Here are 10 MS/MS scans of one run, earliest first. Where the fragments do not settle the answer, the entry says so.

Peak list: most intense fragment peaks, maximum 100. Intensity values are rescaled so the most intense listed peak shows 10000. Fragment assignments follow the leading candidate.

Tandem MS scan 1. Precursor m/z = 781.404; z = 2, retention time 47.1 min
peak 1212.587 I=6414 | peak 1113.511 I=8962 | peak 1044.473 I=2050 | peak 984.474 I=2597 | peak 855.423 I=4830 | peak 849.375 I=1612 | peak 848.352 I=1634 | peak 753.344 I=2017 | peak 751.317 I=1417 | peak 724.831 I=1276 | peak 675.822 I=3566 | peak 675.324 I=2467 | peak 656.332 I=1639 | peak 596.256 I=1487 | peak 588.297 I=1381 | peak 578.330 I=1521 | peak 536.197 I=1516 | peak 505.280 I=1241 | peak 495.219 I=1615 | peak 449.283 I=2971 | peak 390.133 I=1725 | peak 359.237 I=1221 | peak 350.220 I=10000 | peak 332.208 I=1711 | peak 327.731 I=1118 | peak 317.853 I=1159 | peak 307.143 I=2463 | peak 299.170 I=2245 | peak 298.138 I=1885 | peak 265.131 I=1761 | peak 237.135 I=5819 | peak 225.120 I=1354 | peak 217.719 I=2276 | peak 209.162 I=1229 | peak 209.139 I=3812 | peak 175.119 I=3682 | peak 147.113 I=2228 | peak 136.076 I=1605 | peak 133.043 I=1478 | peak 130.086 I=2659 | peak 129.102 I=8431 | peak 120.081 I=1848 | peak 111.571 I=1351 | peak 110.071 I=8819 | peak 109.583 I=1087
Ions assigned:
mz,ion
175.119,y1 +R
855.423,y7
984.474,y8 +E
1113.511,y9 +E
1212.587,y10 +V
675.324,y11++ +H
350.220,b3 +LVH
449.283,b4 +V
578.330,b5 +E
588.297,y5-NH3
332.208,b3-H2O
209.139,int. VH-CO
237.135,int. VH
495.219,int. HVEE
110.071,imm. H
675.822,y11++ 13C
Candidates:
1) LVHVEEPH(+15.99)TETVR, 50%
2) LVHVEEP(+15.99)HTETVR, 25%
3) another sequence or form, 25%

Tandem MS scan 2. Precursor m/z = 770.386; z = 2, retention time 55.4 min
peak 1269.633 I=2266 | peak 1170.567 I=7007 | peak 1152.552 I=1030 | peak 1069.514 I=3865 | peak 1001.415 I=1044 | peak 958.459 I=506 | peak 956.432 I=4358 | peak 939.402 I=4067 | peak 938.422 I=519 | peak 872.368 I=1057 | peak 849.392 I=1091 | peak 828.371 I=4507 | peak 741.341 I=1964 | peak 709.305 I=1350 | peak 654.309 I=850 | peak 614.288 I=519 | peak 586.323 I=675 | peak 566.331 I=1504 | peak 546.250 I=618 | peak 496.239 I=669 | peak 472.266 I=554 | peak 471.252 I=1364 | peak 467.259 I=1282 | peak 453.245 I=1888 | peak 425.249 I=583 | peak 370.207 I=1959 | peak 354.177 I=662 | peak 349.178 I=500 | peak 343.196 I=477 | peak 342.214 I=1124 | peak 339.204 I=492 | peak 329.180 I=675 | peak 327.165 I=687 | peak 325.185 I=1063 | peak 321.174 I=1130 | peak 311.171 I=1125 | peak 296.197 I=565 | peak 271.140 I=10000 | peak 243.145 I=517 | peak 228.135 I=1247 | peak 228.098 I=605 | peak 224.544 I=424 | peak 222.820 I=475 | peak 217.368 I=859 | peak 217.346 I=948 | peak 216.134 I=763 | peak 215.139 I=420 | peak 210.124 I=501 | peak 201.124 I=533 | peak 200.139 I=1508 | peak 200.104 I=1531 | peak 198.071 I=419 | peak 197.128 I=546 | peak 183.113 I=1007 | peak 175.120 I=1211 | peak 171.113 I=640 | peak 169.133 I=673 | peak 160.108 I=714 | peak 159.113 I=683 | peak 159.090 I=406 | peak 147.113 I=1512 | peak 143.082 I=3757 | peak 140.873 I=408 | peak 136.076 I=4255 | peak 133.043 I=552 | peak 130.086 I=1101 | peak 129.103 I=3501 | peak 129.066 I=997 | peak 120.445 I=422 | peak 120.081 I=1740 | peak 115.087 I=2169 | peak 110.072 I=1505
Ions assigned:
mz,ion
147.113,y1 +K
496.239,y4 +FS(+27.99)S
654.309,y6 +GT
741.341,y7 +S
828.371,y8 +S
956.432,y9 +Q
1069.514,y10 +I
1170.567,y11 +T
1269.633,y12 +V
143.082,b2 +AA
271.140,b3 +Q
370.207,b4 +V
471.252,b5 +T
129.103,y1-H2O
130.086,y1-NH3
216.134,y2-H2O
938.422,y9-H2O
939.402,y9-NH3
1152.552,y11-H2O
453.245,b5-H2O
566.331,b6-H2O
115.087,a2
243.145,a3
342.214,a4
183.113,int. VT-H2O
197.128,int. TI-H2O
200.104,int. AQ
200.139,int. QV-CO
201.124,int. VT
215.139,int. TI
228.135,int. QV
311.171,int. QVT-H2O
325.185,int. TIQ-H2O
329.180,int. QVT
343.196,int. TIQ
120.081,imm. F
Candidates:
1) AAQVTIQSSGTFS(+27.99)SK, 70%
2) AAQVTIQSSGTFSS(+27.99)K, 15%
3) another sequence or form, 15%
Organism: Homo sapiens

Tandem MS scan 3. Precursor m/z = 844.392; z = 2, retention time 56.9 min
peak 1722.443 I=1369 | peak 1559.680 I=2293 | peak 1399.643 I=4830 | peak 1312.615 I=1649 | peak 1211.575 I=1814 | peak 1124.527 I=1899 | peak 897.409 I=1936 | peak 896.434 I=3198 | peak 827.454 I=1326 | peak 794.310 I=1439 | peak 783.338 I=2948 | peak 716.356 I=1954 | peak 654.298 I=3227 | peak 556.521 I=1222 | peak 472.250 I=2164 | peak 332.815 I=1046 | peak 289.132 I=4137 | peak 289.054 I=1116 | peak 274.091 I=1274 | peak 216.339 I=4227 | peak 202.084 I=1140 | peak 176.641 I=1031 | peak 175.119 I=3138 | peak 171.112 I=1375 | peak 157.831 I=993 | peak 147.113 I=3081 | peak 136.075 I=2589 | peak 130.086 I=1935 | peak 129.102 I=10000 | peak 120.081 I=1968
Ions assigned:
mz,ion
175.119,y1 +R
654.298,y5
783.338,y6 +E
896.434,y7 +L
1124.527,y9 +S(+27.99)L
1211.575,y10 +S
1312.615,y11 +T
1399.643,y12 +S
1559.680,y13 +C(+57.02)
289.132,b2 +KC(+57.02)
120.081,imm. F
Candidates:
1) KC(+57.02)STSS(+27.99)LLEAC(+57.02)TFR, 80%
2) KC(+57.02)STS(+27.99)SLLEAC(+57.02)TFR, 10%
3) another sequence or form, 10%
Organism: Homo sapiens

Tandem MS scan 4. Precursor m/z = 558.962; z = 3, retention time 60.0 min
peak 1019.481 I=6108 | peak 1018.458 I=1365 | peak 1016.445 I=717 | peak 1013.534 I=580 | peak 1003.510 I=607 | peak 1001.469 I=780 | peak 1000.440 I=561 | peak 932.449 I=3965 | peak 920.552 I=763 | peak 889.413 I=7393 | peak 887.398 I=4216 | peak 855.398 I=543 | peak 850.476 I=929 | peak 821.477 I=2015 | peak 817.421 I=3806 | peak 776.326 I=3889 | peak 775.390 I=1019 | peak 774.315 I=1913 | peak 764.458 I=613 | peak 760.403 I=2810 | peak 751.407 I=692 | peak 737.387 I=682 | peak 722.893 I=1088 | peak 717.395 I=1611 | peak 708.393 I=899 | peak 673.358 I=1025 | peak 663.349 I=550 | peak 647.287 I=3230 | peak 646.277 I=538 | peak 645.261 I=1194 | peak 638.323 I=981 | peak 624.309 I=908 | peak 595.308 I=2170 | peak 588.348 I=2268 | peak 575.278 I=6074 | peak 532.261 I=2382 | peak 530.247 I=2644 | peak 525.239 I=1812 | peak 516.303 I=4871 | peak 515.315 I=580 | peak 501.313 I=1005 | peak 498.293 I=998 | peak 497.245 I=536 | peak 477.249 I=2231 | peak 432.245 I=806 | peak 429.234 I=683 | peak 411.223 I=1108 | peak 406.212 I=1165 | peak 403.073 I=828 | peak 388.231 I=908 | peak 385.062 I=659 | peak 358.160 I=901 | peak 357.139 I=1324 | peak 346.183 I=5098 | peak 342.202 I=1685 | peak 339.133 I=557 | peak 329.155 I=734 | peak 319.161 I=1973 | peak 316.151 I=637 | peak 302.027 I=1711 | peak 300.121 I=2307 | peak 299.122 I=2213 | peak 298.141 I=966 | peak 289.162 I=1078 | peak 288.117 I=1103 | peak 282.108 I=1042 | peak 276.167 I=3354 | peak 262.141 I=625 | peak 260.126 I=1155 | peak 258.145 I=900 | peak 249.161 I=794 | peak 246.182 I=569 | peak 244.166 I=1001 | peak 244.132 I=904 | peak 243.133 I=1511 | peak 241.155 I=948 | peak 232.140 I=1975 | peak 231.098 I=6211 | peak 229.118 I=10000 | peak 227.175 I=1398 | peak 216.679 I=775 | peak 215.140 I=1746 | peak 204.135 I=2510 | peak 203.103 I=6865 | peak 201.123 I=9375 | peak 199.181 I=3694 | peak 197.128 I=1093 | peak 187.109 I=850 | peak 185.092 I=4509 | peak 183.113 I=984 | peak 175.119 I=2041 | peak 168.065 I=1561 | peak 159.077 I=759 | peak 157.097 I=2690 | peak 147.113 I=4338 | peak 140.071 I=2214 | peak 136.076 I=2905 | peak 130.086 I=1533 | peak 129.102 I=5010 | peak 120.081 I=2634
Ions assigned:
mz,ion
147.113,y1 +K
319.161,y2 +D(+57.02)
432.245,y3 +L
595.308,y4 +Y
708.393,y5 +I
821.477,y6 +L
920.552,y7 +V
673.358,y11++
722.893,y12++ +V
231.098,b2 +TE
129.102,y1-H2O
130.086,y1-NH3
346.183,y5-NH3++
203.103,a2
136.076,imm. Y
Candidates:
1) TEVSSNHVLIYLD(+57.02)K, 75%
2) another sequence or form, 25%

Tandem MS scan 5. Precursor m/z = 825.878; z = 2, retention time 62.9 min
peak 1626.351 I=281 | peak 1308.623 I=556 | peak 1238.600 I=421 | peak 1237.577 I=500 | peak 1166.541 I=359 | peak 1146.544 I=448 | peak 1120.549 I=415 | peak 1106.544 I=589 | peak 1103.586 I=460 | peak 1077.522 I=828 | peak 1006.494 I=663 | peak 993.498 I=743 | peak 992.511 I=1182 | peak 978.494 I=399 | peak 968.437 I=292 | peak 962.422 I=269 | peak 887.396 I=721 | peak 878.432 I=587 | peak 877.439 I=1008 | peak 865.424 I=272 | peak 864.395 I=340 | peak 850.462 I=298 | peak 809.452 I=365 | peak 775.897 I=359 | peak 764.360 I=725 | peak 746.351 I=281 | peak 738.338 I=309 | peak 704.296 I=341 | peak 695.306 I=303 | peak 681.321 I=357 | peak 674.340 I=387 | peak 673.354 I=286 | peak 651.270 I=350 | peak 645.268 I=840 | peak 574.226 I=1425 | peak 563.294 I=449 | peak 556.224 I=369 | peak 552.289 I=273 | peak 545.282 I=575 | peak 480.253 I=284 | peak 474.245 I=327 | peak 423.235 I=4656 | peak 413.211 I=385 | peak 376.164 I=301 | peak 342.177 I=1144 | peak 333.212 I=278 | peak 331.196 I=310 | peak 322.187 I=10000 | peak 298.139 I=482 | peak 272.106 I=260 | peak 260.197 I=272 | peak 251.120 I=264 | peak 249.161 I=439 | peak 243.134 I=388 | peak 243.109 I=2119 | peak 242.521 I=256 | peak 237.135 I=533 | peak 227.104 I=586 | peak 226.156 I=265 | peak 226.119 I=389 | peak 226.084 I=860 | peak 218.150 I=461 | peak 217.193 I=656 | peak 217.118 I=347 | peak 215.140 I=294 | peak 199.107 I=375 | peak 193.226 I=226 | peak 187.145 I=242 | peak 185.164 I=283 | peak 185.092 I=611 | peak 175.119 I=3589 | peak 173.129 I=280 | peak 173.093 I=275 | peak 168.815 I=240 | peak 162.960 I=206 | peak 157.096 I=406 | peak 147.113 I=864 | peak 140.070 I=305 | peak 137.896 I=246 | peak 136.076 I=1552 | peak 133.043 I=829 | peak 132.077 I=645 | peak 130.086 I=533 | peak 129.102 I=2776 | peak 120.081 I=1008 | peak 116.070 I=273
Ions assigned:
mz,ion
175.119,y1 +R
322.187,y2 +F
423.235,y3 +T
574.226,y4 +C(+47.98)
645.268,y5 +A
887.396,y7 +LE
376.164,b3 +KC(+57.02)S
651.270,b6 +TSS
764.360,b7 +L
877.439,b8 +L
1006.494,b9 +E
1077.522,b10 +A
556.224,y4-H2O
272.106,b2-NH3
746.351,b7-H2O
978.494,a9
215.140,int. LE-CO
243.134,int. LE
120.081,imm. F
133.043,imm. C(cam)
Candidates:
1) KC(+57.02)STSSLLEAC(+47.98)TFR, 90%
Intensity explained: 47%; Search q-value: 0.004; Organism: Homo sapiens

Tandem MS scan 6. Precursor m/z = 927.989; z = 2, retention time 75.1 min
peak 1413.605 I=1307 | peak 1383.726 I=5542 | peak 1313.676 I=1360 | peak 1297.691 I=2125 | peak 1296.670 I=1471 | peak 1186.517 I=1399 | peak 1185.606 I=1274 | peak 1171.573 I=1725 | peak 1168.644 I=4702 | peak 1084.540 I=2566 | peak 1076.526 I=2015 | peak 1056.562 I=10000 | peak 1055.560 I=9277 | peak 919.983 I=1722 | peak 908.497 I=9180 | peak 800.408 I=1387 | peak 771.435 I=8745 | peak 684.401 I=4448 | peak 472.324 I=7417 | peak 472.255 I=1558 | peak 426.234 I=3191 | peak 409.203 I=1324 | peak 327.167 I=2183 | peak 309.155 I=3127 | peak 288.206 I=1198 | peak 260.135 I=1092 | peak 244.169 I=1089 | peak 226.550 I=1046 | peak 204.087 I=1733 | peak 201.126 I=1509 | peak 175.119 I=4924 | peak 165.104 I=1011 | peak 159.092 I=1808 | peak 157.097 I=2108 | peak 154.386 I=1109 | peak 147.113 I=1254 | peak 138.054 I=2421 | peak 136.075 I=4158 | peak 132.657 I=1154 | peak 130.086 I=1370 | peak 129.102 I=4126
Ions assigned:
mz,ion
175.119,y1 +R
288.206,y2 +I
472.324,y4 +LA
684.401,y6 +PD
771.435,y7 +S
908.497,y8 +H
1055.560,y9 +F
1168.644,y10 +I
157.097,b2 +GV
800.408,b8
1084.540,b10 +FH
1171.573,b11 +S
327.167,b4-H2O
426.234,b5-H2O
129.102,a2
1056.562,y9 13C
Candidates:
1) GVTSVS(+27.99)QIFHSPDLAIR, 55%
2) GVTS(+27.99)VSQIFHSPDLAIR, 15%
3) GVT(+27.99)SVSQIFHSPDLAIR, 10%
4) another sequence or form, 20%
Organism: Homo sapiens

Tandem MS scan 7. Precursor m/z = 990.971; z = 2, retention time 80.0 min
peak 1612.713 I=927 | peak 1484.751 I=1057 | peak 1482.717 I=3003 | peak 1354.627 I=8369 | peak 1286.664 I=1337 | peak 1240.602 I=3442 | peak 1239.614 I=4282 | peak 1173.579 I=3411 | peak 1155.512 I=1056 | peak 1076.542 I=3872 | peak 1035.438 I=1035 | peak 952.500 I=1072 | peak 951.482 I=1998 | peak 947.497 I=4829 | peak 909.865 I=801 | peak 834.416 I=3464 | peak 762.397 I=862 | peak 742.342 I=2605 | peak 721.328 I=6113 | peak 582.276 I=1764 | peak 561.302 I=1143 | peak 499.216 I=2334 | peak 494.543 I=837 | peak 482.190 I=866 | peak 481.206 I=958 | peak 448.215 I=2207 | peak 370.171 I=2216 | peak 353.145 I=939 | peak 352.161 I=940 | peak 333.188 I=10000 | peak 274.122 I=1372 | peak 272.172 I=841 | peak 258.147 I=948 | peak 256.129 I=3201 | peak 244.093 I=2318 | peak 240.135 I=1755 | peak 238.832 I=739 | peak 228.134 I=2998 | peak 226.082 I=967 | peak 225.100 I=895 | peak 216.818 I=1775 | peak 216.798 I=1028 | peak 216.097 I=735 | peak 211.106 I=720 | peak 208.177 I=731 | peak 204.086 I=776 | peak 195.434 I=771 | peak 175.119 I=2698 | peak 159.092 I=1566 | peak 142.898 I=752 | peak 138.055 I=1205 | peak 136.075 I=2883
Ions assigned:
mz,ion
175.119,y1 +R
333.188,y3 +GT
448.215,y4 +D
561.302,y5 +L
721.328,y6 +C(+57.02)
834.416,y7 +L
947.497,y8 +L
1076.542,y9 +E
1239.614,y10 +Y
1354.627,y11 +D
1482.717,y12 +K
256.129,b2 +(+27.99)-NL
370.171,b3 +N
499.216,b4 +E
742.342,b6 +KD
352.161,b3-H2O
353.145,b3-NH3
481.206,b4-H2O
482.190,b4-NH3
228.134,a2
216.097,int. NE-CO
226.082,int. NE-H2O
240.135,int. EK-H2O
244.093,int. NE
258.147,int. EK
274.122,int. LC(+57.02)
136.075,imm. Y
Candidates:
1) (+27.99)-NLNEKDYELLC(+57.02)LDGTR, 70%
2) another sequence or form, 30%

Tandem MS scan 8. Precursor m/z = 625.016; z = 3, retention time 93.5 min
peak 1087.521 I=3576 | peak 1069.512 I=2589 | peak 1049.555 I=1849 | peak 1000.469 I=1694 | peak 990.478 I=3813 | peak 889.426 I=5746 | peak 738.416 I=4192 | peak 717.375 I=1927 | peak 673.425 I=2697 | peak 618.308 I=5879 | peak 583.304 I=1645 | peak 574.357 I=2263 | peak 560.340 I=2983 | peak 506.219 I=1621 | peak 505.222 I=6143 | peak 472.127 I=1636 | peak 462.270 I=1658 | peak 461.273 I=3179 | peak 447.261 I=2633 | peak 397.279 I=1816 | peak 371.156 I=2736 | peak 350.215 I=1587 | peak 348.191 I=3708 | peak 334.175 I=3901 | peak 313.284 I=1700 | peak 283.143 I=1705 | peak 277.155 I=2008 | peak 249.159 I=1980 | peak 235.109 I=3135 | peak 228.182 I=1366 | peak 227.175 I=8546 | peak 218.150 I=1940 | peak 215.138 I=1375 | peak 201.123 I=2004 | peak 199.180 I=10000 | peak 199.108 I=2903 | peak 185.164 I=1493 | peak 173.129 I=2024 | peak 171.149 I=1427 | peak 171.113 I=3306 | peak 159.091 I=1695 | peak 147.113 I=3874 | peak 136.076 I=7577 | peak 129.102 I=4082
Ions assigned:
mz,ion
147.113,y1 +K
218.150,y2 +A
505.222,y5 +GDS(+27.99)
618.308,y6 +I
717.375,y7 +V
889.426,y9 +GD
990.478,y10 +T
1087.521,y11 +P
227.175,b2 +LL
574.357,b5 +IYA
673.425,b6 +V
129.102,y1-H2O
201.123,y2-NH3
1069.512,y11-H2O
199.180,a2
171.113,int. AV
199.108,int. PT
235.109,int. YA
249.159,int. IY-CO
277.155,int. IY
334.175,int. YAV
348.191,int. IYA
371.156,int. PTGD
447.261,int. IYAV
461.273,int. LIYA
583.304,int. PTGDVI
136.076,imm. Y
Candidates:
1) LLIYAVLPTGDVIGDS(+27.99)AK, 85%
2) another sequence or form, 15%
Intensity explained: 77%; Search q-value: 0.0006; Organism: Homo sapiens

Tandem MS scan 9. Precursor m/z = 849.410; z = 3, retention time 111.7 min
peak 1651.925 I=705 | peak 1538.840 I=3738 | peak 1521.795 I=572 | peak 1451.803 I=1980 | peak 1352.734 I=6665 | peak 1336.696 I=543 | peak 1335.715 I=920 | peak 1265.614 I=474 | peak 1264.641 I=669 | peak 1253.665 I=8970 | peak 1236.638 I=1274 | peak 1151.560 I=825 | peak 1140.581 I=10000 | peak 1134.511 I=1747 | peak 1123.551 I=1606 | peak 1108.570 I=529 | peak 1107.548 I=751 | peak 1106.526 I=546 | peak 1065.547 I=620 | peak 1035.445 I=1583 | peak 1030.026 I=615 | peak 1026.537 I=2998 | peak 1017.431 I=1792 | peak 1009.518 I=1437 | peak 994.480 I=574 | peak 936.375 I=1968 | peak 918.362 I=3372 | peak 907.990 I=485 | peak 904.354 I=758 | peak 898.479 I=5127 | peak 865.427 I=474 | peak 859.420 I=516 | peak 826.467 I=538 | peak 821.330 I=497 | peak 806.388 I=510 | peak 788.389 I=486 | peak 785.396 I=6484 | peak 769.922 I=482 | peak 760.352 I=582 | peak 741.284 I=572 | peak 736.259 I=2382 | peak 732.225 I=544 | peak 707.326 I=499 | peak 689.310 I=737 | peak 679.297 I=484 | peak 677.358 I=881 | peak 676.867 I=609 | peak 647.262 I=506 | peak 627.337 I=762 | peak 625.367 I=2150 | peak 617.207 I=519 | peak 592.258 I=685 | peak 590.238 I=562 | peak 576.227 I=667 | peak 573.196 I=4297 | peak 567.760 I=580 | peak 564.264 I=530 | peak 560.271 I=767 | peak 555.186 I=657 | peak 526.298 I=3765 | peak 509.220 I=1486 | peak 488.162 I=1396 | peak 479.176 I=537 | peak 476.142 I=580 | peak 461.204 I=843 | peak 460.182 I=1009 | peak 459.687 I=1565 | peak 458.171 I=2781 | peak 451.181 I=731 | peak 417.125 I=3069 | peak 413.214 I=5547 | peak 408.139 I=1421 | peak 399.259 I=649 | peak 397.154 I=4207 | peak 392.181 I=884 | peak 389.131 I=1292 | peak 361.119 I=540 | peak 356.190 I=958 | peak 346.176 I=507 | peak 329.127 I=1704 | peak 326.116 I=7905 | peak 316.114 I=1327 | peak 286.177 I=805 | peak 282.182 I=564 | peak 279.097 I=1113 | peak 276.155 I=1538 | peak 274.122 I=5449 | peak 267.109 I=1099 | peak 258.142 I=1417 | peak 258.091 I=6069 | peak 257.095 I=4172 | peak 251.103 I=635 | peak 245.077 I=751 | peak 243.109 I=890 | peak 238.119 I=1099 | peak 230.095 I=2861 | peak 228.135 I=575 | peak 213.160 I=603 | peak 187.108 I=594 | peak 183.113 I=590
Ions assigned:
mz,ion
276.155,y2 +EK
413.214,y3 +H
526.298,y4 +L
625.367,y5 +V
785.396,y6 +C(+57.02)
898.479,y7 +L
1026.537,y8 +Q
1140.581,y9 +N
1253.665,y10 +L
627.337,y10++
1352.734,y11 +V
676.867,y11++
1451.803,y12 +V
1538.840,y13 +S
769.922,y13++
1651.925,y14 +L
826.467,y14++
907.990,y15++ +Y
1030.026,y17++ +ED
1065.547,y18++ +A
257.095,b2 +(+27.99)-MP
417.125,b3 +C(+57.02)
488.162,b4 +A
617.207,b5 +E
732.225,b6 +D
258.142,y2-H2O
1009.518,y8-NH3
1123.551,y9-NH3
1236.638,y10-NH3
1335.715,y11-NH3
1521.795,y13-NH3
389.131,a3
187.108,int. SV
213.160,int. VL
228.135,int. LN
230.095,int. PC(+57.02)-CO
243.109,int. NQ
245.077,int. ED
251.103,int. DY-CO
258.091,int. PC(+57.02)
267.109,int. HE
274.122,int. LC(+57.02)
279.097,int. DY
286.177,int. SVV
316.114,int. AED
329.127,int. PC(+57.02)A
356.190,int. LNQ
361.119,int. C(+57.02)AE
392.181,int. DYL
399.259,int. LSVV
408.139,int. EDY
458.171,int. PC(+57.02)AE
476.142,int. C(+57.02)AED
479.176,int. AEDY
573.196,int. PC(+57.02)AED
736.259,int. PC(+57.02)AEDY
Candidates:
1) (+27.99)-MPC(+57.02)AEDYLSVVLNQLC(+57.02)VLHEK, 80%
2) another sequence or form, 20%

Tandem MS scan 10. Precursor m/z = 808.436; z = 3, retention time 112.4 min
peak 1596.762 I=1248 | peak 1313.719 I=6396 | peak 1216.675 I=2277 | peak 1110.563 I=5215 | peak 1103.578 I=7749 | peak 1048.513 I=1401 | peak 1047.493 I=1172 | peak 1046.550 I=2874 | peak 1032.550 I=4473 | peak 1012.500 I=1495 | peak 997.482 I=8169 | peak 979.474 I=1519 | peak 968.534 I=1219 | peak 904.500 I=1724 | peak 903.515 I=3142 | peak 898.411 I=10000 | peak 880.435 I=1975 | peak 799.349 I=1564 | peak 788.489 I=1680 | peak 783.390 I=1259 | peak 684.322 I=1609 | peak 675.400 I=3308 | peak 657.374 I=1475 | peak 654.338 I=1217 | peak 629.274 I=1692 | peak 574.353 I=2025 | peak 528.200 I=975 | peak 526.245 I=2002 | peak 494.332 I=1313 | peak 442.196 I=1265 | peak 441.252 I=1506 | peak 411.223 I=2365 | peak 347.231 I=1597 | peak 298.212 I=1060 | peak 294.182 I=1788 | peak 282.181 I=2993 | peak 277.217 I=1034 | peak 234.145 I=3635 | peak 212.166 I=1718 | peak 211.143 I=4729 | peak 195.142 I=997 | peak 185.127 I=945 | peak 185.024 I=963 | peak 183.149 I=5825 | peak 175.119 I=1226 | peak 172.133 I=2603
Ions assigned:
mz,ion
234.145,y2 +SK
347.231,y3 +L
574.353,y5 +NI
675.400,y6 +T
788.489,y7 +I
903.515,y8 +D
1032.550,y9 +E
1103.578,y10 +A
1216.675,y11 +L
1313.719,y12 +P
657.374,y12++
654.338,b6
783.390,b7 +E
898.411,b8 +D
997.482,b9 +V
1110.563,b10 +L
979.474,b9-H2O
183.149,int. LP-CO
185.127,int. LA
211.143,int. LP
282.181,int. PLA
411.223,int. PLAE
526.245,int. PLAED
684.322,int. PTAD(+57.02)LE
Candidates:
1) VPTAD(+57.02)LEDVLPLAEDITNILSK, 40%
2) (+57.02)-VPTADLEDVLPLAEDITNILSK, 20%
3) VPTADLE(+57.02)DVLPLAEDITNILSK, 5%
4) another sequence or form, 35%

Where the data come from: The biological source of the sample is Homo sapiens. Sample conditions: material: wound fluid; clinical group: fingertip amputation wound; treatment: silicone finger cap. The sample was digested using trypsin. Spectra were acquired on Q Exactive HF.